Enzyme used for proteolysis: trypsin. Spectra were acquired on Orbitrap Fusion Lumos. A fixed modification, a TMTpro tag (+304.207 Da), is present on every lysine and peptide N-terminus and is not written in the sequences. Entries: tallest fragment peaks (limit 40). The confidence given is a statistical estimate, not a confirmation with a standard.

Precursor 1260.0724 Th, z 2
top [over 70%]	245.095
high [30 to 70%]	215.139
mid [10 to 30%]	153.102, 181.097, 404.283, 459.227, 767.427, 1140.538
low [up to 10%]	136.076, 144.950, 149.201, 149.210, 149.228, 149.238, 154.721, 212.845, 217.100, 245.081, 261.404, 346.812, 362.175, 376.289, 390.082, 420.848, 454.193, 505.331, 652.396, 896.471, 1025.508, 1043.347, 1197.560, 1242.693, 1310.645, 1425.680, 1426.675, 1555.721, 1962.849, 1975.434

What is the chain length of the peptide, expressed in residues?
19 residues long.

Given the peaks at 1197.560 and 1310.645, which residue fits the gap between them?
Peak-to-peak difference 113.085; matches leucine or isoleucine (L/I), residue mass 113.084.

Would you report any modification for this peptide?
Yes, report deamidation on N7 and oxidation on M17.

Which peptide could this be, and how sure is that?
VTFDEEN[Deamidated]GLDEYDEVPM[Oxidation]PV (fairly confident)

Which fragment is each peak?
[(136.08, "imm(Y)"), (215.14, "y2+"), (217.10, "internal PM[Oxidation]-CO"), (245.10, "internal PM[Oxidation]"), (362.18, "y3+"), (376.29, "a1+"), (404.28, "b1+"), (459.23, "y4+"), (505.33, "b2+"), (652.40, "b3+"), (767.43, "b4+"), (896.47, "b5+"), (1025.51, "b6+"), (1140.54, "b7+"), (1197.56, "b8+"), (1310.65, "b9+"), (1425.68, "b10+")]

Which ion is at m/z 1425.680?
Peak at m/z 1425.680, assigned b10+: the first 10 residues (VTFDEENGLD), charge 1+.